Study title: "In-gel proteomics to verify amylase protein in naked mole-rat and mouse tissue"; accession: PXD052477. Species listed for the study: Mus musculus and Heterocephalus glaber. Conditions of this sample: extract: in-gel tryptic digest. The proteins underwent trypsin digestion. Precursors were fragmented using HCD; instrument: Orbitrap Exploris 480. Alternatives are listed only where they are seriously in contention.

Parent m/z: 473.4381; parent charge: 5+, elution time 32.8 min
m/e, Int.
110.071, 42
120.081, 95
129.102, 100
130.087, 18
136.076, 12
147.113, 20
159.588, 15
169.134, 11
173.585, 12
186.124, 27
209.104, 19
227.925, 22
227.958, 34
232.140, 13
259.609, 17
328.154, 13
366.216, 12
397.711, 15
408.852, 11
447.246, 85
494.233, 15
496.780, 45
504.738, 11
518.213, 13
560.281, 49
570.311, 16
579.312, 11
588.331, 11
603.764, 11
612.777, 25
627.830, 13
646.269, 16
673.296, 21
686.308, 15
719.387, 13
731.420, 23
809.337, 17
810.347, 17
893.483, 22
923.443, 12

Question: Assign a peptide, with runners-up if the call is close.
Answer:
1. HAHGDQYKATDFVVDRAGTFK - 0.99

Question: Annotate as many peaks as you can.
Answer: y1 +K 147.113; y7 2+ 397.711; y8 +V 893.483; y8 2+ 447.246; y9 2+ +V 496.780; y10 2+ +F 570.311; y11 2+ +D 627.830; b2 +HA 209.104; b3 2+ +H 173.585; b5 +GD 518.213; b5 2+ 259.609; b6 +Q 646.269; b7 +Y 809.337; b9 2+ +KA 504.738; b11 2+ +TD 612.777; b11 3+ 408.852; b12 2+ +F 686.308; y1-H2O 129.102; y1-NH3 130.087; b3-H2O 328.154; b11-H2O 2+ 603.764; imm(H) 110.071; imm(F) 120.081; imm(Y) 136.076

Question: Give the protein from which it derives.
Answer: Isocitrate dehydrogenase [NADP], mitochondrial (Idh2, P54071, Mus musculus), residues 173 to 193; it is shared, with other genes numbering 1.

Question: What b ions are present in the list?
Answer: b2, b3, b5, b6, b7, b9, b11 and b12.